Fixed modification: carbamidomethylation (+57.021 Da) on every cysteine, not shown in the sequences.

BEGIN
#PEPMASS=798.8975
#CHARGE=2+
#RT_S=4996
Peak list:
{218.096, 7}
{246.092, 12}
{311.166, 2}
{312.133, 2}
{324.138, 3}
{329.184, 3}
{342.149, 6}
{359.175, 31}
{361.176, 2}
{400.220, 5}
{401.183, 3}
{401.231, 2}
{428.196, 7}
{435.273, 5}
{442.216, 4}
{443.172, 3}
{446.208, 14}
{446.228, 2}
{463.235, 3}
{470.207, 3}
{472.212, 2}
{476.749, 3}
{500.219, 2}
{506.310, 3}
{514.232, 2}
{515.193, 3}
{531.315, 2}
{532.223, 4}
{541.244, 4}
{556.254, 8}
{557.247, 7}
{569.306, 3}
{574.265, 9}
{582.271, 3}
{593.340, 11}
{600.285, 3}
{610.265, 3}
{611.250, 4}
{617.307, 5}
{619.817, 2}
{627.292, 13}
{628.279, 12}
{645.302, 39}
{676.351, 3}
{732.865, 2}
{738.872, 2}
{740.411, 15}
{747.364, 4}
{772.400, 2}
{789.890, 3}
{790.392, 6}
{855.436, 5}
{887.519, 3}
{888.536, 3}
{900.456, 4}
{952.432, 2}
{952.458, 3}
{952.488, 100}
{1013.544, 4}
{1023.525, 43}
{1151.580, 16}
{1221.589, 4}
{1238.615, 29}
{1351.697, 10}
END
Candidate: NMLSQAPDFSAFLR
Probability: 65%
Also possible: NMLSQAPDFSAFIR [30%]
Mass alone cannot separate the I and L versions.
Explained peaks under the best match: 952.49 y8 | 1023.53 y9 | 645.30 b6 | 359.18 b3 | 1238.62 y11 | 1151.58 y10 | 740.41 y6 | 446.21 b4 | 627.29 b6-H2O | 628.28 b6-NH3 | 246.09 b2 | 593.34 y5 | 1351.70 y12 | 574.27 b5 | 556.25 b5-H2O | 557.25 b5-NH3 | 218.10 a2 | 428.20 b4-H2O | 790.39 prec-NH3 2+ | 342.15 b3-NH3 | 855.44 y7 | 435.27 y3 | 617.31 a6 | 400.22 LSQA internal | 1221.59 y11-NH3 | 329.18 LSQ internal | 476.75 y8 2+ | 676.35 y12 2+ | 506.31 y4 | 789.89 prec-H2O 2+ | 732.87 y13-H2O 2+ | 619.82 y11 2+

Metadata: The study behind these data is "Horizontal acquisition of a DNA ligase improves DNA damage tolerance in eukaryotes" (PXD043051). Sample from Adineta vaga. The sample: material: whole animal soluble protein extract. Cleavage enzyme: trypsin. Acquisition instrument: timsTOF Pro.